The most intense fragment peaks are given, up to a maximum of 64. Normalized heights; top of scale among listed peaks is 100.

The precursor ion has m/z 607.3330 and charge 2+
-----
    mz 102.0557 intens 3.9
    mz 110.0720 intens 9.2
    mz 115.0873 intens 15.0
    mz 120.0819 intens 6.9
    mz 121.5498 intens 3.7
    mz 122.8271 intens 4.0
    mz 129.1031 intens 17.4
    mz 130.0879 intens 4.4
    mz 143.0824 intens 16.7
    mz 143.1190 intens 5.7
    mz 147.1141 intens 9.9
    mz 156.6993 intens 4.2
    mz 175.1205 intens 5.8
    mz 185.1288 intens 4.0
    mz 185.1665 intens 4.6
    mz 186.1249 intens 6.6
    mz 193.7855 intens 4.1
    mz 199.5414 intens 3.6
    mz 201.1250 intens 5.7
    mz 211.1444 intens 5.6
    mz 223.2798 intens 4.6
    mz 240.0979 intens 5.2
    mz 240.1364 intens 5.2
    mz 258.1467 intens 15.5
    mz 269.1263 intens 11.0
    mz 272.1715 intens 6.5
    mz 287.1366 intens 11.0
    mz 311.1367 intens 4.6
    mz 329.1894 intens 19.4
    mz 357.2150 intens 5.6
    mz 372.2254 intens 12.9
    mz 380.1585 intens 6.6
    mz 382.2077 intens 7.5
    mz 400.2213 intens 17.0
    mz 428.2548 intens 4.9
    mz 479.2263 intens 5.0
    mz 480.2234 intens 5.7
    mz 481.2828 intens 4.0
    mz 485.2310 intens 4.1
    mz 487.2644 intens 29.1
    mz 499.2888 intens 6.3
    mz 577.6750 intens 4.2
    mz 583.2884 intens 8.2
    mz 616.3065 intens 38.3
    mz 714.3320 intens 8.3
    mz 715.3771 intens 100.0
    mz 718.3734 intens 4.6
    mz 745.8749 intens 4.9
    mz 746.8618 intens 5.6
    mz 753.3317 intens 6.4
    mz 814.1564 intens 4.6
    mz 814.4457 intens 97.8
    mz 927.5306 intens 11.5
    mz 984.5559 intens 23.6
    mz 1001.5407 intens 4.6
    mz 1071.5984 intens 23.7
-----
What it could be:
* AASGLVVEGTGPR (firm, 99%)
Modified residues: none; Molecular formula: C51H88N16O18; Calculated mass: 1212.6463 Da; Precursor error: +4.3 ppm; Share of listed intensity explained: 65%; Bond coverage: 9 of 12; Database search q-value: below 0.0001; From protein: Uncharacterized protein (C3Y92_01335, A0A4V0YQD8); Location: 499-511; Observed mass: 1212.651 Da; Residues the ladder does not order: G9-G11
Fragment annotation: 102.0557 [imm E], 115.0873 [a2], 143.0824 [b2], 175.1205 [y1], 240.1364 [SGL-18 internal], 258.1467 [SGL internal], 269.1263 [b4-18], 272.1715 [y2], 287.1366 [b4], 357.2150 [SGLV internal], 372.2254 [a5], 382.2077 [b5-18], 400.2213 [b5], 481.2828 [b6-18], 487.2644 [y5], 499.2888 [b6], 616.3065 [y6], 715.3771 [y7], 814.4457 [y8], 927.5306 [y9], 984.5559 [y10]

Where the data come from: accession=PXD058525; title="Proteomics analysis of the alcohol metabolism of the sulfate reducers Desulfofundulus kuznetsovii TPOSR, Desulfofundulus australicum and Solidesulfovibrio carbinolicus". Sample conditions: material: cells; genotype: wild type; treatment: electron donor: methanol; dose: 20 mM; medium: sulfate basal medium with cobalt and vitamin B12; time: mid-exponential phase. Proteins were proteolysed with trypsin. Spectra from Orbitrap Exploris 480, fragmentation method HCD.